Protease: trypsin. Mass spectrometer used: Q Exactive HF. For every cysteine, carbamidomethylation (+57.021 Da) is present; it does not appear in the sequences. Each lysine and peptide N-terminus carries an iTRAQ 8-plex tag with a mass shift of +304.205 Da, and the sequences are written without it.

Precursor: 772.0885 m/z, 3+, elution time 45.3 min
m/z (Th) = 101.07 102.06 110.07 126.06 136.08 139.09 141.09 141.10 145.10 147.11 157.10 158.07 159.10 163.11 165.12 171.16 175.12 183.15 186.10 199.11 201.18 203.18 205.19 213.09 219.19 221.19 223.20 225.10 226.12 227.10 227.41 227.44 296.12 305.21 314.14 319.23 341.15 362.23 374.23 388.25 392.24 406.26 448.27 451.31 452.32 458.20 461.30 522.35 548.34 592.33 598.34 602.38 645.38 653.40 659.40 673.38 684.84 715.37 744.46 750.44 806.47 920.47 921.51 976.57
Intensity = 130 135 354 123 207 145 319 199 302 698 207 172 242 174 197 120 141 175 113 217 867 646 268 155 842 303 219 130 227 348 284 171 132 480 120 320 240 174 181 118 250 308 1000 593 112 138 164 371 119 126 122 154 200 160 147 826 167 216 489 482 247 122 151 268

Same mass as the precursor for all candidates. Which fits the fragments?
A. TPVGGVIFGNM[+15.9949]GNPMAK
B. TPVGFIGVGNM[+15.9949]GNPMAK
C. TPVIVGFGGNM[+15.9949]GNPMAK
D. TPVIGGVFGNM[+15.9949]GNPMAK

Answer B: TPVGFIGVGNM[+15.9949]GNPMAK. The matched b and y ions number 8 for A, 10 for B, 7 for C and 7 for D.

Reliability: near certain, 99%
Assignments: y1 = 451.31, y2 = 522.35, y3 = 653.40, y4 = 750.44, y6 = 921.51, b1 = 406.26, b3 = 602.38, b4 = 659.40, b5 = 806.47, b7 = 976.57